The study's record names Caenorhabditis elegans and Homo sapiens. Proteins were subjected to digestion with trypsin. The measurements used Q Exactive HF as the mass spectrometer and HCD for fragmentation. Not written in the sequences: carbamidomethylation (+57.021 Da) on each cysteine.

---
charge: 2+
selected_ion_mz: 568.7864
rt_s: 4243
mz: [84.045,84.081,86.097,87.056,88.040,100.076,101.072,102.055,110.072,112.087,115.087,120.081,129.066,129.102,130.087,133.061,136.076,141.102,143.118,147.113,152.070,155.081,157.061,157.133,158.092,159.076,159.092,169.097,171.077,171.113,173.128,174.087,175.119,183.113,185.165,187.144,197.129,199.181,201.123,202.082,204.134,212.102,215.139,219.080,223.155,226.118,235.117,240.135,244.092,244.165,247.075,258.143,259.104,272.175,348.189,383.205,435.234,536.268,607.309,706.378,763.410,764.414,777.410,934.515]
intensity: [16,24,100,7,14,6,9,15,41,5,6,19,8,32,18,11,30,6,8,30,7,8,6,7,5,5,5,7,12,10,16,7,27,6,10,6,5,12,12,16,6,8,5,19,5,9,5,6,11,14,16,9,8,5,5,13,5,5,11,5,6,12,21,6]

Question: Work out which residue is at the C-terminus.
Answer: Lysine [K].

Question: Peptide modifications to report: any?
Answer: No.

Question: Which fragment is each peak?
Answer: y1 +K 147.113 | y2 +G 204.134 | y4 +GS 348.189 | y6 +ST 536.268 | y7 +A 607.309 | y9 +GI 777.410 | b2 +DM 247.075 | y1-H2O 129.102 | y1-NH3 130.087 | a1 88.040 | a2 219.080 | int(GSG) 202.082 | imm K-NH3 84.081 | imm L/I 86.097

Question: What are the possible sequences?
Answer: DMIGIASTGSGK, firm, 99%

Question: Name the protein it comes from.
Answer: RNA helicase (sacy-1, Q9N5K1, Caenorhabditis elegans), residues 229 to 240.

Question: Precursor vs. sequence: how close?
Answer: theoretical_mz=568.7844; error=+3.4 ppm.